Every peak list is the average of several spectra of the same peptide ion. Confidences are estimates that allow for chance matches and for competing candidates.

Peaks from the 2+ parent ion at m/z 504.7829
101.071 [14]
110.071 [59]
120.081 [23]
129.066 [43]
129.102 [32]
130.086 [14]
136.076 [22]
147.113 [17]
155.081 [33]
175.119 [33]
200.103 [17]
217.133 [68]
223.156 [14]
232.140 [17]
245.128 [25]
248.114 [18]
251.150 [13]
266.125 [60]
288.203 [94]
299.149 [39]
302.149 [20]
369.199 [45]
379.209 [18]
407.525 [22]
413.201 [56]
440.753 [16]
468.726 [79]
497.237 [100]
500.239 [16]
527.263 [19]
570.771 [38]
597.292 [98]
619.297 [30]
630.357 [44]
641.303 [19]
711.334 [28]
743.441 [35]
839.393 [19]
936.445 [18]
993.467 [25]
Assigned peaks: y1 175.119, y2 288.203, y5 630.357, y6 743.441, y7^2 440.753, b2 129.066, b3 266.125, b4 379.209, b3-H2O 248.114, a2 101.071, Imm-H 110.071
ID: GAHIINDIR
Posterior probability: 99%
Lower-ranked matches: n/a
Modifications: none
Elemental formula: C43H73N15O13
Theoretical neutral mass: 1007.5512 Da
Intensity explained: 31%
Backbone bonds with an ion: 5 of 8
Source protein: Dihydropteroate synthase (folP, P0AC13)
Position in protein: 110-118
Species: Escherichia coli
Order not fixed by the main ion series: G1-A2, I5-D7

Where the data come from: The sample was prepared from Escherichia coli. Precursor fragmentation: HCD.